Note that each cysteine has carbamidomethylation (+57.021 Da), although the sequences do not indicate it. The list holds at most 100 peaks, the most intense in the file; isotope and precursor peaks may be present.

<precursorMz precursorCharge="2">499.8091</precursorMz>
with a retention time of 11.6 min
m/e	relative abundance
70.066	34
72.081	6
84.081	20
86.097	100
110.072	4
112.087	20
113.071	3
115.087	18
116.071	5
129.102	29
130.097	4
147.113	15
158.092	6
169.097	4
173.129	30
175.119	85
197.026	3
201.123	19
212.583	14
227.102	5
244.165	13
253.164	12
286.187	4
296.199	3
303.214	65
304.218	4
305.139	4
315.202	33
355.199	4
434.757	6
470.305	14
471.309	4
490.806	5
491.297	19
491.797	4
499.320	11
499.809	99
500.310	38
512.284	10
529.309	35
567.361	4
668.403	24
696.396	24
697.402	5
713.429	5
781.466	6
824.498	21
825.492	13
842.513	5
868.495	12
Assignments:
y1 +R 175.119
y2 +K 303.214
y4 +PE 529.309
b2 +LS 201.123
b4 +LR 470.305
b5 +P 567.361
b7 +EK 824.498
y1-NH3 158.092
y2-NH3 286.187
y4-NH3 512.284
y6-NH3 781.466
y7-NH3 868.495
y7-NH3^2 434.757
b3-H2O 296.199
a2 173.129
precursor-H2O^2 490.806
precursor-NH3^2 491.297
precursor^2 499.809
int. PE 227.102
int. PEK 355.199
imm. P 70.066
imm. K-NH3 84.081
imm. L/I 86.097
imm. R-NH3 112.087
y2+i 304.218
b4+i 471.309
precursor-NH3^2+i 491.797
precursor^2+i 500.310
Possible identities:
- LSLRPEKR 0.99
Mass error: +0.4 ppm
Cleavages seen: 5 of 7
Source protein: Threonine--tRNA ligase (thrS, N0B2R4)
Neutral mass: 997.604 Da

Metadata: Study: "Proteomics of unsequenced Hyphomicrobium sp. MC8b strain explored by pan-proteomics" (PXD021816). Sample source (organism): Hyphomicrobium sp. MC8b. The proteins were cleaved with trypsin. The data come from Q Exactive HF.